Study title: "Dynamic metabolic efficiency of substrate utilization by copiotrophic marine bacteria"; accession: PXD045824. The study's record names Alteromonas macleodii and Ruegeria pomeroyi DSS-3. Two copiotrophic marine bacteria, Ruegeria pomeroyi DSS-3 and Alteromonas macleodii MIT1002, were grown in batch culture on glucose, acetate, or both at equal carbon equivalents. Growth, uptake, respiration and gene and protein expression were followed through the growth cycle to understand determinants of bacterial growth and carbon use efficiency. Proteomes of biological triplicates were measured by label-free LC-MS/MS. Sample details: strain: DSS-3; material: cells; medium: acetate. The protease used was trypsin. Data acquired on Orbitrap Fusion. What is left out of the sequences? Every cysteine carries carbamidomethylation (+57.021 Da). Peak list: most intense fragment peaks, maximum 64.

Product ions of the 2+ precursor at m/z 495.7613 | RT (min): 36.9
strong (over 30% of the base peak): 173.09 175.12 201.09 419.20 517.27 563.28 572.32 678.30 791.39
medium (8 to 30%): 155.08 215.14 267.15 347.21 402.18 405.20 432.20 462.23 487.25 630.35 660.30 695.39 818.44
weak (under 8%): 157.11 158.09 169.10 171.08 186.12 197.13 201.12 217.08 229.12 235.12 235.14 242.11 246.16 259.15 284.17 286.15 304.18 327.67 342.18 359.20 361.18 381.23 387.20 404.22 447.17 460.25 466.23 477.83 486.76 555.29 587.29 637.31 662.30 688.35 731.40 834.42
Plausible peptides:
* RFDPATQR 0.99
Elemental formula: C42H67N15O13 | Monoisotopic mass: 989.5043 Da | Bonds covered: 5 of 7 | Residues the ladder does not order: P4-A5, T6-Q7
Peak annotations:
mz,ion
157.11,y1-18
158.09,y1-17
175.12,y1
286.15,y2-17
304.18,b2
387.20,y3-17
402.18,b3-17
404.22,y3
419.20,b3
486.76,parent-18^2
487.25,parent-17^2
555.29,y5-17
572.32,y5
587.29,b5
834.42,y7
Likely co-fragmented peptide: AEIDTDTAR (2+), giving b2 201.09, y2 246.16, y3 347.21, y4 462.23, y5 563.28, y6 678.30, y7 791.39